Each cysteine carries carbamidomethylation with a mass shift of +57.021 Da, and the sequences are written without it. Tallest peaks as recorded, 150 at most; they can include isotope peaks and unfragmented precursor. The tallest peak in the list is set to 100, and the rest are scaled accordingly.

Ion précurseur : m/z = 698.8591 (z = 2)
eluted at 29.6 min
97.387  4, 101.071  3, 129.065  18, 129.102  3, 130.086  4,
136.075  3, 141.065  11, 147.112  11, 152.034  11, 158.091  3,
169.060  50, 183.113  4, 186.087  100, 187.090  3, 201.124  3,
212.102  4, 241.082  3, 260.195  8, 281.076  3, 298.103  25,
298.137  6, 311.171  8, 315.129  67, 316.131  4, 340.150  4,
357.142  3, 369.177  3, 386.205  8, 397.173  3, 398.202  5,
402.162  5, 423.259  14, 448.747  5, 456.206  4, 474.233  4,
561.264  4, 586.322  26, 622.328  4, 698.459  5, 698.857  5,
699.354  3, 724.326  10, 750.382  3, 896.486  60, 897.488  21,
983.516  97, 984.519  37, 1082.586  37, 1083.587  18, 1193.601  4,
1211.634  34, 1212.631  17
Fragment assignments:
y1 +K: 147.112
y2 +L: 260.195
y3 +Y: 423.259
y4 +Y: 586.322
y7 +PNV: 896.486
y7²⁺: 448.747
y8 +S: 983.516
y9 +V: 1082.586
y10 +E: 1211.634
b2 +GQ: 186.087
b3 +E: 315.129
y1-H2O: 129.102
y1-NH3: 130.086
b2-NH3: 169.060
b3-NH3: 298.103
b4-NH3: 397.173
a2: 158.091
p²⁺: 698.857
int. PN: 212.102
int. PNV: 311.171
int. VSPN: 398.202
int. PNVY: 474.233
int. PNVYYL: 750.382
imm Q: 101.071
imm Y: 136.075
b2 13C: 187.090
b3 13C: 316.131
p²⁺ 13C: 699.354
y7 13C: 897.488
y8 13C: 984.519
y9 13C: 1083.587
y10 13C: 1212.631
Sequences that fit:
#1 GQEVSPNVYYLK	99%
PTMs: none | Mass error: +0.2 ppm | Protein match: Ubiquitin carboxyl-terminal hydrolase (NEZAVI_LOCUS2711, A0A9P0H1S7) | Protein positions: 37-48 | Species: Nezara viridula

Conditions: The sample was taken from Nezara viridula. Sample conditions: material: salivary glands; sex and stage: mature female; extract: soluble protein extract, trypsin digest. Digestion of the proteins employed trypsin. Mass spectrometer used: Q Exactive Plus.